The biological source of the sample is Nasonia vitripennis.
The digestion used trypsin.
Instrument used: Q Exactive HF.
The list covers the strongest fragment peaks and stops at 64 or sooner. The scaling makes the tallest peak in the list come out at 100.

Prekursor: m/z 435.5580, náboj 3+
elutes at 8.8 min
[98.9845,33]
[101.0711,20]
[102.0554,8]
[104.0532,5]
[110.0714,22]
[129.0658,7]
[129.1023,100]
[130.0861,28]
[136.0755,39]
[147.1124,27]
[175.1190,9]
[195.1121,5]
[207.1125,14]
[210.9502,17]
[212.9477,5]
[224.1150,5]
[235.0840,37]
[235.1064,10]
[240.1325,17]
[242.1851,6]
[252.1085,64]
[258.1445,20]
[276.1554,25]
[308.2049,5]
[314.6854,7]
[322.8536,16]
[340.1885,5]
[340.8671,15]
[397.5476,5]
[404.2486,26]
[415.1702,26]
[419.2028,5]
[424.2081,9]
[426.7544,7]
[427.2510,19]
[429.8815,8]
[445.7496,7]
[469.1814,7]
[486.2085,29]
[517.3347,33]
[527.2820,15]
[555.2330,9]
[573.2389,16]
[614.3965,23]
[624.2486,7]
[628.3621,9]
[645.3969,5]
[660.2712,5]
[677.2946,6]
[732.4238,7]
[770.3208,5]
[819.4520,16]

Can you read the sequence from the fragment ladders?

The precursor has m/z 435.5580 and charge 3+, which gives a neutral mass of 1303.652 Da.

Start at 19.018 (water plus a proton) and follow the y series from the C-terminus:
y1 147.1124: +128.0946 = K
y2 276.1554: +129.0430 = E
y3 404.2486: +128.0932 = K
y4 517.3347: +113.0861 = L/I
y5 645.3969: +128.0622 = Q
y6 732.4238: +87.0269 = S
y7 819.4520: +87.0282 = S
Delta (MH+ - last y): 485.21 = an unread stretch

The b-ion series, read from the N-terminus, with a start of 1.007 (one proton):
b2 252.1085: +251.1012 = a gap, perhaps H + N
b3 415.1702: +163.0617 = Y
b4 486.2085: +71.0383 = A
b5 573.2389: +87.0304 = S
b6 660.2712: +87.0323 = S

Together the steps give <gap 251.1012>YASSQLKEK, with each open stretch written as its mass. I and L are not distinguished.

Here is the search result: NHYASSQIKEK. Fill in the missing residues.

251.1012 Da is NH, whose residues add up to 251.102.
Its calculated mass is 1303.652 Da, and the precursor gives 1303.652.

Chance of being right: 99%
Explained peaks:
  147.1124 y1
  276.1554 y2
  404.2486 y3
  517.3347 y4
  645.3969 y5
  732.4238 y6
  819.4520 y7
  445.7496 y8 2+
  527.2820 y9 2+
  252.1085 b2
  415.1702 b3
  486.2085 b4
  573.2389 b5
  660.2712 b6
  129.1023 y1-H2O
  130.0861 y1-NH3
  258.1445 y2-H2O
  628.3621 y5-NH3
  314.6854 y5-NH3 2+
  235.0840 b2-NH3
  469.1814 b4-NH3
  555.2330 b5-H2O
  770.3208 b7-H2O
  224.1150 a2
  429.8815 parent-NH3 3+
  207.1125 internal-YA-CO
  235.1064 internal-YA
  242.1851 internal-IK
  101.0711 Imm-Q
  102.0554 Imm-E
  110.0714 Imm-H
  136.0755 Imm-Y